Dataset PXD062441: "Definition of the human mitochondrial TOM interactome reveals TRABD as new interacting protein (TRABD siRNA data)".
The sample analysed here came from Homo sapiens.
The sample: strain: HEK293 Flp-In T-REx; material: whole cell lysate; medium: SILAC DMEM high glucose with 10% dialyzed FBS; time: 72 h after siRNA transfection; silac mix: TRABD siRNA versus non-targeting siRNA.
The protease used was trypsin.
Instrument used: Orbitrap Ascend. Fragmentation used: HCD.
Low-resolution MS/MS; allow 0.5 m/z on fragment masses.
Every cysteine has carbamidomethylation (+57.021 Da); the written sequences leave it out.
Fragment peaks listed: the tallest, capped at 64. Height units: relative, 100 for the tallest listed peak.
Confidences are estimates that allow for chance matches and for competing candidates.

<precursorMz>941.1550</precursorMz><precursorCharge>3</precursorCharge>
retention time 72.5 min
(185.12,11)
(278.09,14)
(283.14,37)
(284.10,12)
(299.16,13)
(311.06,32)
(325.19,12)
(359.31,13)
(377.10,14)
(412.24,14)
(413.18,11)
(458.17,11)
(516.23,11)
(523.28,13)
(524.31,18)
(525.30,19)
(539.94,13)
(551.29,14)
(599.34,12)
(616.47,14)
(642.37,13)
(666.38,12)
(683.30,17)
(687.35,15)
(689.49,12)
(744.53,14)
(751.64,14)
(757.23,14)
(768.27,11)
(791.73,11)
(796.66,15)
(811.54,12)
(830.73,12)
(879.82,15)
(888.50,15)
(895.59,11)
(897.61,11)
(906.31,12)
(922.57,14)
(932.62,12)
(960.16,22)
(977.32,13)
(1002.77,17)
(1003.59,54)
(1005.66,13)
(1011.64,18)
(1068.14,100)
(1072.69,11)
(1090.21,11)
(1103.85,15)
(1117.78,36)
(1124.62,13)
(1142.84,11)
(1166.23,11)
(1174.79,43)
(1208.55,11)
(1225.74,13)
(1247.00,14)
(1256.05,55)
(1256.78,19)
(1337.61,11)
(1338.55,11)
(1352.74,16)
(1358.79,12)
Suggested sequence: FYYNVESCGSLR[Label:13C(6)15N(4)]PETIVLSALSGLK[Label:13C(6)15N(2)]
Estimated confidence: 0.99
Modified residues: a heavy SILAC label on R12 and a heavy SILAC label on K25; Molecular formula: C114[13C]12H199N25[15N]6O39S; Calculated monoisotopic mass: 2820.4487 Da; Error: -2.0 ppm; Cleavages seen: 14 of 24; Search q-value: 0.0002; Source protein: DNA-directed RNA polymerase II subunit RPB3 (POLR2C, P19387); Location: 229-253; Residues whose order the peaks leave open: C8-L11, R12-I16, S19-A20, G23-K25
What each peak is:
a2: 283.14
b2: 311.06
y3: 325.19
y4: 412.24
y5: 525.30
y7-NH3: 666.38
y7: 683.30
b5: 687.35
y14++: 751.64
y8: 796.66
y9: 895.59
y18++: 960.16
y19++: 1003.59
y20++: 1068.14
y21++: 1117.78
y22++: 1174.79
y23++: 1256.05
y24++: 1337.61